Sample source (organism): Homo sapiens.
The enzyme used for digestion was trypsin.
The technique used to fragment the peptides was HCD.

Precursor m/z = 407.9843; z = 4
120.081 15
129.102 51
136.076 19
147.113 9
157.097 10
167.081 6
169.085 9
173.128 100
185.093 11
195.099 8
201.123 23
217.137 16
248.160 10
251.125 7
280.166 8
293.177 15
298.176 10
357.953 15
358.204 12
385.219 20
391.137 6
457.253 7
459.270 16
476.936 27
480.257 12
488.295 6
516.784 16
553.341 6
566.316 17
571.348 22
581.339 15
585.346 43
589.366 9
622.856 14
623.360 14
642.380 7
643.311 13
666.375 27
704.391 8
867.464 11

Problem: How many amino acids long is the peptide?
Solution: A total of 15 residues.

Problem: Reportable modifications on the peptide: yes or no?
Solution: No, there is none to report.

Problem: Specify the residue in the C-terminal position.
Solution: K = lysine.

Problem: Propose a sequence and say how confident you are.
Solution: SIPSLVDGFKPGQRK
Chance of being right: 99%

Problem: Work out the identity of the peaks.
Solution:
147.113 → y(1)+
488.295 → y(4)+
585.346 → y(5)+
293.177 → y(5)++
459.270 → y(8)++
516.784 → y(9)++
566.316 → y(10)++
622.856 → y(11)++
666.375 → y(12)++
476.936 → y(13)+++
357.953 → y(13)++++
201.123 → b(2)+
298.176 → b(3)+
129.102 → y(1)-H2O+
280.166 → b(3)-H2O+
173.128 → a(2)+
157.097 → int(PS-CO)
167.081 → int(PS-H2O)
185.093 → int(PS)
120.081 → immonium F
358.204 → y(13)++++ iso1
623.360 → y(11)++ iso1